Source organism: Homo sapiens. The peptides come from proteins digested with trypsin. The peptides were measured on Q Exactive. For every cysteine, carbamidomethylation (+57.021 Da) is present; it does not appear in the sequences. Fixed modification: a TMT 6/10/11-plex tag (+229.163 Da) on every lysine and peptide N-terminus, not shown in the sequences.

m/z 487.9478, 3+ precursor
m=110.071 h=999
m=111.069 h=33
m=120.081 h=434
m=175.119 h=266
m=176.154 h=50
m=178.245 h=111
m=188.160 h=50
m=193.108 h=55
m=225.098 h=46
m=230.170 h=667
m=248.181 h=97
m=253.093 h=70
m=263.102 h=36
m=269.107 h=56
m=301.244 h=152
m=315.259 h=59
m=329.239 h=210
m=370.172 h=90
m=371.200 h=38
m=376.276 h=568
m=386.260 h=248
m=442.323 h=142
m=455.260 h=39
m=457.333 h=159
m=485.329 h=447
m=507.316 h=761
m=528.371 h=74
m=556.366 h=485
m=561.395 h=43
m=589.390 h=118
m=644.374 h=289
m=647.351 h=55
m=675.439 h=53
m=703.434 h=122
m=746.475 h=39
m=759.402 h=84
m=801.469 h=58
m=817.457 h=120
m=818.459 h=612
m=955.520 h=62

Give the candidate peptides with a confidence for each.
VGVAFDHMK (0.99)

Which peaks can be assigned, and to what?
110.071 is imm(H), 120.081 is imm(F), 225.098 is int(DH-CO), 230.170 is intact tag, 253.093 is int(DH), 263.102 is int(FD), 269.107 is int(HM), 301.244 is a1+, 329.239 is b1+, 371.200 is y4-H2O++, 376.276 is y1+, 386.260 is b2+, 457.333 is a3+, 485.329 is b3+, 507.316 is y2+, 528.371 is a4+, 556.366 is b4+, 644.374 is y3+, 675.439 is a5+, 703.434 is b5+, 759.402 is y4+, 818.459 is b6+, 955.520 is b7+

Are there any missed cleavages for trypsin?
No missed sites.

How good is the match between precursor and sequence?
From the calculated m/z, 487.9478, an error of 0.0 ppm follows.

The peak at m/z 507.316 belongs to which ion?
The peak at m/z 507.316 is y2+: the last 2 residues (MK), charge 1+.

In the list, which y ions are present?
y1, y2, y3 and y4.